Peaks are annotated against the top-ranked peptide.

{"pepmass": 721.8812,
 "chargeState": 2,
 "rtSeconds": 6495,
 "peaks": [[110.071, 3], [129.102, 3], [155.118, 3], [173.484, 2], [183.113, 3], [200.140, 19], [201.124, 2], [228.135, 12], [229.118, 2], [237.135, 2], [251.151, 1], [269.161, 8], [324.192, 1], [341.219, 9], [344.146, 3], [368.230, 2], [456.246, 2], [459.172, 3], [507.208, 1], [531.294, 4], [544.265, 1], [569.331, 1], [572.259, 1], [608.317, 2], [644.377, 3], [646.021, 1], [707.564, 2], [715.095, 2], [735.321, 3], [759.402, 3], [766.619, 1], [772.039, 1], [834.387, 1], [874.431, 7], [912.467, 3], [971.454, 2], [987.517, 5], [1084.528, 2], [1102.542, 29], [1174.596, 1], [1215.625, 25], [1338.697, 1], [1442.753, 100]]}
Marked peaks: y2 (269.161), y3 (368.230), y4 (531.294), y5 (644.377), y6 (759.402), y7 (874.431), y8 (987.517), y9 (1102.542), y10 (1215.625), y10 2+ (608.317), b2 (228.135), b3 (341.219), b4 (456.246), b5 (569.331), b8 (912.467), b10 (1174.596), y2-H2O (251.151), y9-H2O (1084.528), b3-NH3 (324.192), a2 (200.140), parent (1442.753), int ID-CO (201.124), int ID (229.118), int VH (237.135), int DLD (344.146), int DLDD (459.172), int DDLY (507.208), imm H (110.071)
Top hit: NLIDLDDLYVHL [firm]
Modified residues: none
Precursor mass error: +1.8 ppm
Explained intensity: 90%
Protein: THO complex subunit 2 (THOC2, Q8NI27)
Location: 277-288
Taxon: Homo sapiens
Order not shown by the fragments: N1-L2, H11-L12

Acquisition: The biological source of the sample is Homo sapiens. Experimental condition: run type: fraction series; strain: SK-N-MC expressing HLA-A*02:01; material: cells; health: Ewing sarcoma; treatment: untreated; extract: HLA class I peptides (bb7.2 immunoprecipitation); fraction: 9. Enzyme field: none; sample not digested. Acquired on Orbitrap Fusion.